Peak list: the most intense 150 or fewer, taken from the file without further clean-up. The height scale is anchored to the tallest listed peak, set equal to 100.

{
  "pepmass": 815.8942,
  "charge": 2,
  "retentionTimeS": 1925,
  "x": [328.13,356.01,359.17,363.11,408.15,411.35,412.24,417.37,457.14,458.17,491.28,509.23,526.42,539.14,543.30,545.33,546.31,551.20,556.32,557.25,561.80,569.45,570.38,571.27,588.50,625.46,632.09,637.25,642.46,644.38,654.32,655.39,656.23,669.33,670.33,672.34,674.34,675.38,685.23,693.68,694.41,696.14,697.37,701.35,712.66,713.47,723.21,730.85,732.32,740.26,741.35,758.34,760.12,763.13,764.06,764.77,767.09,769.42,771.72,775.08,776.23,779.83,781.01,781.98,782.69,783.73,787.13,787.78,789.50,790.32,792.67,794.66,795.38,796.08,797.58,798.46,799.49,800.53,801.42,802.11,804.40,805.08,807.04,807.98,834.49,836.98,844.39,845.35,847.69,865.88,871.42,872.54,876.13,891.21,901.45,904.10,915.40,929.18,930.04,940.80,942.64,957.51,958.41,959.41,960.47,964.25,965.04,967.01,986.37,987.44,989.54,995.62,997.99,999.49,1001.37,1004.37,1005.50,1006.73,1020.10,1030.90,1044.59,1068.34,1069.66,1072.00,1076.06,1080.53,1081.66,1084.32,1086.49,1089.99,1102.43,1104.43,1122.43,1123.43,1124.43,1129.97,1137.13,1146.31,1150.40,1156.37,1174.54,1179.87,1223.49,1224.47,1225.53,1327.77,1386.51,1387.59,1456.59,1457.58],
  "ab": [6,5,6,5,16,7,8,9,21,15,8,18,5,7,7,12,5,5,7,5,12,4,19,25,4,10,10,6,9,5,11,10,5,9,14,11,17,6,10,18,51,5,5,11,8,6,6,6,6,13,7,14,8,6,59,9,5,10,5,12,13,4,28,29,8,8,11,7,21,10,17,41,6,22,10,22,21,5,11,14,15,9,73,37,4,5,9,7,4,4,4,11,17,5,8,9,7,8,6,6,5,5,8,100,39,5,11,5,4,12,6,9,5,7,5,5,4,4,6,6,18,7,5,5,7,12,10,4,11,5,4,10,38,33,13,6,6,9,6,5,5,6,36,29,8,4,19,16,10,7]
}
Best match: MLYTYN(deam)GLEQLER
Confidence: fairly high
Elemental formula: C72H111N17O24S
Precursor mass error: +1.8 ppm
Measured neutral mass: 1629.774 Da
Identified fragments: 408.15: b3, 509.23: b4, 545.33: y4, 546.31: y4 isotope, 561.80: y9^2+, 672.34: b5, 674.34: y5, 675.38: y5 isotope, 807.04: precursor-H2O^2+, 844.39: y7, 959.41: y8, 960.47: y8 isotope, 1068.34: b9-H2O, 1086.49: b9, 1104.43: y9-H2O, 1122.43: y9, 1123.43: y9 isotope, 1223.49: y10, 1224.47: y10 isotope, 1386.51: y11, 1387.59: y11 isotope, 1456.59: b12, 1457.58: b12 isotope

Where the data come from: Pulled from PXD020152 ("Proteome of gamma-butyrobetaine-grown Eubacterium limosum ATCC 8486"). This one is from Eubacterium limosum. Cells lysed (RIPA, urea/thiourea), TCA precipitated, reduced, alkylated, trypsin digested; online 2D LC (high-pH C18 in 8 fractions, then low-pH C18) on Orbitrap Fusion, data-dependent MS/MS. Proteolytic enzyme: trypsin. Acquired on Orbitrap Fusion. Fragment masses are of low resolution, good to about 0.5 m/z.